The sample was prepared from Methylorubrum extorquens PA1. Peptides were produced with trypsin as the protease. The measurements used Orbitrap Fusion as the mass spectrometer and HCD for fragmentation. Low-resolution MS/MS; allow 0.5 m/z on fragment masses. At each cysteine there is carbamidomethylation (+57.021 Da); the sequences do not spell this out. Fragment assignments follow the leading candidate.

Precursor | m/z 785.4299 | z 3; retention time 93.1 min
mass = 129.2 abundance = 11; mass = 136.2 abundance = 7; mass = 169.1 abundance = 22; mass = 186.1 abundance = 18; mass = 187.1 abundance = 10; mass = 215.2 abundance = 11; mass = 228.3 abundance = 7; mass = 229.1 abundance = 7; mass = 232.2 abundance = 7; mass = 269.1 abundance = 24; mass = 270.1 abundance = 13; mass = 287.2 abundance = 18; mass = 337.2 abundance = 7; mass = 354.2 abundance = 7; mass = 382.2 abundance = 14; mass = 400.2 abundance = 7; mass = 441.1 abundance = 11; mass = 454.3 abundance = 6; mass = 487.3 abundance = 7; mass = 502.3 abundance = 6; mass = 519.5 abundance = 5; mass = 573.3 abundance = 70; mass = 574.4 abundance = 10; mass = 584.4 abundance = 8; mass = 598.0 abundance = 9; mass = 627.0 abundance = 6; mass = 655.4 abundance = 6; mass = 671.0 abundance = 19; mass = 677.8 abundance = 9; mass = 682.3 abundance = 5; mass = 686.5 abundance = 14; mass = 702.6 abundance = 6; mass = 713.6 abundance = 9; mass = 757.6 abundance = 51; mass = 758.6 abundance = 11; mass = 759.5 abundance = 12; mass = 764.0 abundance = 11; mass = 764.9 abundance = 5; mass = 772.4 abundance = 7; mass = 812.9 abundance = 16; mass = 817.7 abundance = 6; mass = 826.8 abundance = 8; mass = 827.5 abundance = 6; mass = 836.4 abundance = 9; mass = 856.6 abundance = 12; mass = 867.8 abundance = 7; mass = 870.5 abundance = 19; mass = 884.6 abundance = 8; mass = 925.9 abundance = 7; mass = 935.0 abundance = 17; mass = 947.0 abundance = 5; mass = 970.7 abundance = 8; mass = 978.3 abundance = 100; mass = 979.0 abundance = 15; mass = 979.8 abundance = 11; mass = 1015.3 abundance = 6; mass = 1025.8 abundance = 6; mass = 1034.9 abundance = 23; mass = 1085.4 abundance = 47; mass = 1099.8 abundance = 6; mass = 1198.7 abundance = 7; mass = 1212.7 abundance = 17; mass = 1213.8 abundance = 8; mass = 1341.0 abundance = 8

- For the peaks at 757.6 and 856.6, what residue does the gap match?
  The match is valine (V): gap 99.0, residue mass 99.1.

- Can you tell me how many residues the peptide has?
  The peptide has 22 residues.

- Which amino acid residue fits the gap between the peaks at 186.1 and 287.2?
  The gap equals 101.1 and corresponds to threonine (T), which has a residue mass of 101.0.

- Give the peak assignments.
  y2 +GR	232.2
y5 +PML	573.3
y6 +L	686.5
y7 +A	757.6
y8 +V	856.6
y9 +N	970.7
y11 +LE	1212.7
y12++ +K	671.0
y15++ +LGI	812.9
y16++ +D	870.5
y17++ +E	935.0
y18++ +S	978.3
y19++ +I	1034.9
y20++ +T	1085.4
b2 +GQ	186.1
b3 +T	287.2
b4 +I	400.2
b5 +S	487.3
y2-NH3	215.2
y11-H2O++	598.0
y19-H2O++	1025.8
b2-NH3	169.1
b3-H2O	269.1
b4-H2O	382.2
b8-NH3	827.5
y5 M+1	574.4
y7 M+1	758.6
y11 M+1	1213.8

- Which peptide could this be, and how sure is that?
  GQTISEDLGIKLENVALPMLGR (99%)

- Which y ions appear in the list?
  y2, y5, y6, y7, y8, y9, y11, y12, y15, y16, y17, y18, y19 and y20.

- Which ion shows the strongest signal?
  It is y18++ at m/z 978.3: the last 18 residues (SEDLGIKLENVALPMLGR), charge 2+.

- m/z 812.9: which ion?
  Peak at m/z 812.9, assigned y15++: the last 15 residues (LGIKLENVALPMLGR), charge 2+.

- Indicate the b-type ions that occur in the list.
  b2, b3, b4 and b5.